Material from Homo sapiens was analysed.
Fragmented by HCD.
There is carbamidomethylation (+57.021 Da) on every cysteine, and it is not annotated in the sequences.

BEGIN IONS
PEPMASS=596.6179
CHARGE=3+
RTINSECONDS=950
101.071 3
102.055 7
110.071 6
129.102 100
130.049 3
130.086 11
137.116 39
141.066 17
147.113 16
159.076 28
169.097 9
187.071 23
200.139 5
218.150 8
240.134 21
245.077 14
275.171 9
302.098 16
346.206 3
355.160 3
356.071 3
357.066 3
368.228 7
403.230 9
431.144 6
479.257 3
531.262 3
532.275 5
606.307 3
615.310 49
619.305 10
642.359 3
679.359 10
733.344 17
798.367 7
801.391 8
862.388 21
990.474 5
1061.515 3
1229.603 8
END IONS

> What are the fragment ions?
y(1): 147.113
y(2): 218.150
y(3): 275.171
y(4): 346.206
y(5): 403.230
y(6): 532.275
y(7): 619.305
y(8): 733.344
y(9): 862.388
y(10): 990.474
y(11): 1061.515
y(11)++: 531.262
y(13): 1229.603
y(13)++: 615.310
y(14)++: 679.359
y(16)++: 801.391
b(2): 187.071
b(3): 302.098
b(4): 431.144
b(8): 798.367
y(1)-H2O: 129.102
y(1)-NH3: 130.086
y(2)-H2O: 200.139
y(13)-H2O++: 606.307
b(7)-H2O++: 355.160
a(2): 159.076
internal-PA: 169.097
internal-PAA: 240.134
internal-ED: 245.077
internal-KPAA: 368.228
immonium E: 102.055

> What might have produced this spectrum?
GEDEKPAAKENSEGAGAK, 99%